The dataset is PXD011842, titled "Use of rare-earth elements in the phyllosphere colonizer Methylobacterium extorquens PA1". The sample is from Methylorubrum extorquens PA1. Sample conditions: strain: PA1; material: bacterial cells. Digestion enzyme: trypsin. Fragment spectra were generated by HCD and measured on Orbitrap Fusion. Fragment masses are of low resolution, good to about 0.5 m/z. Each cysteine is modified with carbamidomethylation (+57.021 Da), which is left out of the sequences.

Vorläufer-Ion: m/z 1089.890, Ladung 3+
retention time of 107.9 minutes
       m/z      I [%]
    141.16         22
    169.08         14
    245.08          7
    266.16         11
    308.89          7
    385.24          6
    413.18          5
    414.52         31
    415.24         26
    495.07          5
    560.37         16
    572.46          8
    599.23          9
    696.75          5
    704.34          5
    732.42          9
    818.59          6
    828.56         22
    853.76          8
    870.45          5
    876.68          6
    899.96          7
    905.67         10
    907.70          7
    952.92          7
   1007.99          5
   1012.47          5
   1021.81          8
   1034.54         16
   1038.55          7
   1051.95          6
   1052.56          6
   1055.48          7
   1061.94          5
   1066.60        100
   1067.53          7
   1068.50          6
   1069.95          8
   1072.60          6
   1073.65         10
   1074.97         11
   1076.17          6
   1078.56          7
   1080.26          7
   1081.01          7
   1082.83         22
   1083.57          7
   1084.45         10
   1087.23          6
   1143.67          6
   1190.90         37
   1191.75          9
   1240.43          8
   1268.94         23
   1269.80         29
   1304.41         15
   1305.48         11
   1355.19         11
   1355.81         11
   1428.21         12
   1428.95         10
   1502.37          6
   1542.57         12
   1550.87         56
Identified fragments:
141.16: a2
169.08: b2
266.16: b3
308.89: y5++
385.24: a4
413.18: b4
414.52: y7++
560.37: b5
572.46: y10++
599.23: y5-NH3
732.42: b7
828.56: y7 or b16++
870.45: b9-H2O
1066.60: y30+++
1073.65: y20-H2O++
1082.83: y20++
1143.67: y10
1190.90: y22++
1268.94: y24++
1304.41: y25++
1355.19: y26++
1428.21: y27++
Leading candidate: APPFFTAGVTDLLEVPAGLLDEADPDEGVRR 0.90
Matched intensity: 50% | Backbone bonds with an ion: 12 of 30 | Protein: GDP-mannose pyrophosphatase (BK022_18115, A0A1S1P303) | Organism: Methylorubrum extorquens